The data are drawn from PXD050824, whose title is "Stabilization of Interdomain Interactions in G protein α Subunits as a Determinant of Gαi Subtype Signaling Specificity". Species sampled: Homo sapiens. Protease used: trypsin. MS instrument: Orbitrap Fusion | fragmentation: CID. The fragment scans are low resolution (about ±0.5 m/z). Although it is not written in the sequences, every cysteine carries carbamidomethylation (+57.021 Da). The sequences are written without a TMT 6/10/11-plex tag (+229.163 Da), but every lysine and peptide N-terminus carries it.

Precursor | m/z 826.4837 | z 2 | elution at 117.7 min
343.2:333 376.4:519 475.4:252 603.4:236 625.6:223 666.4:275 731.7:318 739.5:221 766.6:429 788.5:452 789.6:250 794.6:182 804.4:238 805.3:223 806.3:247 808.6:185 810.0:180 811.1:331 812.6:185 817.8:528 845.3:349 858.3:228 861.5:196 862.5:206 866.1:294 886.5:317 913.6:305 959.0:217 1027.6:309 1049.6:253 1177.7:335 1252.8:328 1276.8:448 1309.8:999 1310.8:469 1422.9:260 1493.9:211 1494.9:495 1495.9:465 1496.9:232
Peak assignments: 376.4 y1, 475.4 y2, 603.4 y3, 766.6 y4, 913.6 y5, 1027.6 y6, 1252.8 y8, 1309.8 y9, 343.2 b1, 625.6 b4, 739.5 b5, 886.5 b6, 1049.6 b7, 1177.7 b8, 1276.8 b9, 817.8 parent-H2O++, 1310.8 y9 M+1
Proposed sequence: IGPQNFYQVK
Confidence: secure
Competing matches: -
Modifications: only the fixed ones
Chemical formula: C72[13C]8H124N16[15N]2O19
Mass error: +1.8 ppm
Explained intensity: 51%
Bond coverage: 8 of 9
Observed mass: 1650.953 Da
Peptide ends: one end was not made by the enzyme
Order not fixed by the main ion series: P3-Q4